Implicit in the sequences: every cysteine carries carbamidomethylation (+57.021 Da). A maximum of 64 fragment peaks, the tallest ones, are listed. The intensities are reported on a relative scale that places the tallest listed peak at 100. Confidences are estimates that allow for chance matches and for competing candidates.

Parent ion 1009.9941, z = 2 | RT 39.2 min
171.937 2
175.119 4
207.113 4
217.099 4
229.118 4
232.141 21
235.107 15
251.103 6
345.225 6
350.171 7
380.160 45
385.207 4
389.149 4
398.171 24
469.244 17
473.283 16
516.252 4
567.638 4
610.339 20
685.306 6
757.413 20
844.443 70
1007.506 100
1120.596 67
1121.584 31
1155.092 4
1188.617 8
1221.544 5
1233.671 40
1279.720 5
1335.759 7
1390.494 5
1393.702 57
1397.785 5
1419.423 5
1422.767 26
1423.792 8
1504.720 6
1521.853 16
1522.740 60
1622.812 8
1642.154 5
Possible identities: {"FSYVECLLYSFHQLGR": "99%"}
Modified residues: only the fixed ones
Formula: C94H135N23O25S
Calculated mass: 2017.9720 Da
Bonds covered: 14 of 15
Taxon: Homo sapiens
Precursor neutral mass: 2017.974 Da
Order not fixed by the main ion series: F1-S2
Fragment assignments: y(1) 175.12 | a(2) 207.11 | b(2)-H2O 217.10 | int. VE 229.12 | y(2) 232.14 | b(2) 235.11 | int. SY 251.10 | y(3) 345.23 | int. SYV 350.17 | b(3)-H2O 380.16 | int. VEC 389.15 | b(3) 398.17 | y(4) 473.28 | int. ECLL 516.25 | y(5) 610.34 | y(6) 757.41 | y(7) 844.44 | y(8) 1007.51 | y(9) 1120.60 | y(10) 1233.67 | y(11) 1393.70 | y(12) 1522.74

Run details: The specimen is from Homo sapiens. The sample: run type: fraction series; strain: Hep3B; material: cells; health: hepatocellular carcinoma; method: Q Exactive, data-dependent LC-MS/MS; fraction: fraction 22. Precursors were fragmented using HCD.